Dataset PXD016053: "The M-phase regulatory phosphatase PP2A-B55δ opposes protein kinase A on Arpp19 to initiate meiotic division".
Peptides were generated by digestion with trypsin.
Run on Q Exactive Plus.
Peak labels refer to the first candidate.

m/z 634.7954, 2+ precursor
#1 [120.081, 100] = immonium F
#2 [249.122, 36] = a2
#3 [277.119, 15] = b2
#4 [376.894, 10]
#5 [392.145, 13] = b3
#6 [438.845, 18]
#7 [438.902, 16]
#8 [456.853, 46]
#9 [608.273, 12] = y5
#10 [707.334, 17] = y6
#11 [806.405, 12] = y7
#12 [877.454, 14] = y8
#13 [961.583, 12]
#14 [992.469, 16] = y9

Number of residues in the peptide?
11 residues.

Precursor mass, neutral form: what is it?
1267.576 Da, where the mass equals 2 times (m/z − 1.00728).

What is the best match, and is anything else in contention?
1) FEDAVVQSDMK 99%

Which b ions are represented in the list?
b2 and b3.

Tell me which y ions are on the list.
y5, y6, y7, y8 and y9.